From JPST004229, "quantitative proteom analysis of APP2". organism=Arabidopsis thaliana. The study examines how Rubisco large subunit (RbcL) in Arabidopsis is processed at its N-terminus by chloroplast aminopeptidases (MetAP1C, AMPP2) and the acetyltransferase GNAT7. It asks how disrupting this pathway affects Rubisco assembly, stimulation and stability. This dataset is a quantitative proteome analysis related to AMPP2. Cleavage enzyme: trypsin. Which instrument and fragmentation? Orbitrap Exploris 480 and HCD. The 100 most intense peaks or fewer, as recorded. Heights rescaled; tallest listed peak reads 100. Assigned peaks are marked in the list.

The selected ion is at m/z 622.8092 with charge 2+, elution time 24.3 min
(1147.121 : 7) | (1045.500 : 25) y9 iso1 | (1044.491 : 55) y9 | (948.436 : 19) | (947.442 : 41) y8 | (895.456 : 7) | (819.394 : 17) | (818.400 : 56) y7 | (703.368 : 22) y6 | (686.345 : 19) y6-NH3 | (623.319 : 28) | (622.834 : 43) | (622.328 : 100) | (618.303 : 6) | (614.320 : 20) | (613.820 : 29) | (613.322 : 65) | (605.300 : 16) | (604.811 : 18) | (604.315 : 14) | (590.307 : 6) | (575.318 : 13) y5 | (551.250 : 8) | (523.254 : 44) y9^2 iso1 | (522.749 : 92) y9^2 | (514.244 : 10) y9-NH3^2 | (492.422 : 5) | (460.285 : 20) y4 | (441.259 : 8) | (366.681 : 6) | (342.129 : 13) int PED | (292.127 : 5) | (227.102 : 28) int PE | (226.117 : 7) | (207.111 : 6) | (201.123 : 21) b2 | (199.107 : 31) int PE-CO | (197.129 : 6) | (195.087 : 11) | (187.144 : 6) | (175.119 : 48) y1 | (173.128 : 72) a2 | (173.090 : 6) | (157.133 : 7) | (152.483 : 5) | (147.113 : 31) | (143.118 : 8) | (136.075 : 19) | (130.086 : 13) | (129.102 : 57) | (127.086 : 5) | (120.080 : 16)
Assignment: SIPEDQDTAIR
Confidence: near certain, 99%
Calculated mass: 1243.6044 Da; Precursor error: -0.5 ppm; Residues whose order the peaks leave open: S1-I2, T8-I10